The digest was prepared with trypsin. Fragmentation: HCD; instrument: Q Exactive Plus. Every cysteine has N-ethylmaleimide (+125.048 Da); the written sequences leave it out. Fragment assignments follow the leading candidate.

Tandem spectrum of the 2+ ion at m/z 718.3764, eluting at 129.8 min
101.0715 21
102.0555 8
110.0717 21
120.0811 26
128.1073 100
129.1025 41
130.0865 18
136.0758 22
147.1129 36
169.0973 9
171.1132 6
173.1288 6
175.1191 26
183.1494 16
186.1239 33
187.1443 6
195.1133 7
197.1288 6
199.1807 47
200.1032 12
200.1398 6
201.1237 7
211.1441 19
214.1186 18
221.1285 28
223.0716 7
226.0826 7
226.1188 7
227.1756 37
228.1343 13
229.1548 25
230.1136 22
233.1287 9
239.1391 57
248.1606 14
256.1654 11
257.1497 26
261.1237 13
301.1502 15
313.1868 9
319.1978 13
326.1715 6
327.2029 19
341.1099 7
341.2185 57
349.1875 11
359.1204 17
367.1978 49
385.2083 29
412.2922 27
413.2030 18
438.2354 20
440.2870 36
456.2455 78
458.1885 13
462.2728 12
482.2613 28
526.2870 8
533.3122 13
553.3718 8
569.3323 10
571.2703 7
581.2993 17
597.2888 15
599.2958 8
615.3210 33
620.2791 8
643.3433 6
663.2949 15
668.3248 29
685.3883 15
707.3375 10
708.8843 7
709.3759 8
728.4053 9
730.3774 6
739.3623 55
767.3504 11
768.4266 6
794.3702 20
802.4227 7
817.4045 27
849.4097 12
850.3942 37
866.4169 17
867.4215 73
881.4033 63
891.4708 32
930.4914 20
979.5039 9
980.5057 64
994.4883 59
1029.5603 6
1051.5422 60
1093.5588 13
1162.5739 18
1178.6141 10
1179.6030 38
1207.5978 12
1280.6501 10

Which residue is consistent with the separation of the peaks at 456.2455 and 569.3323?
Delta = 113.0868; match: leucine or isoleucine (L/I) (residue mass 113.0841).

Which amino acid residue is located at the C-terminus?
The residue is lysine (K).

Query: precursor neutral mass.
1434.738 Da, the result of (m/z minus 1.00728) times 2.

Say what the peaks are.
147.1129 = y1 | 248.1606 = y2 | 319.1978 = y3 | 482.2613 = y4 | 597.2888 = y5 | 668.3248 = y6 | 739.3623 = y7 | 867.4215 = y8 | 980.5057 = y9 | 1051.5422 = y10 | 1179.6030 = y11 | 1280.6501 = y12 | 257.1497 = b2 | 385.2083 = b3 | 456.2455 = b4 | 569.3323 = b5 | 768.4266 = b7 | 129.1025 = y1-H2O | 130.0865 = y1-NH3 | 849.4097 = y8-H2O | 850.3942 = y8-NH3 | 1162.5739 = y11-NH3 | 581.2993 = y11-H2O 2+ | 239.1391 = b2-H2O | 367.1978 = b3-H2O | 438.2354 = b4-H2O | 128.1073 = a1 | 229.1548 = a2 | 709.3759 = p-H2O 2+ | 200.1032 = internal QA | 230.1136 = internal TQ | 301.1502 = internal TQA | 313.1868 = internal QAI | 101.0715 = immonium Q | 136.0758 = immonium Y

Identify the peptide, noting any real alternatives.
[Acetyl]-LTQAIQAADYATK - 0.85

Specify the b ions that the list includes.
b2, b3, b4, b5 and b7.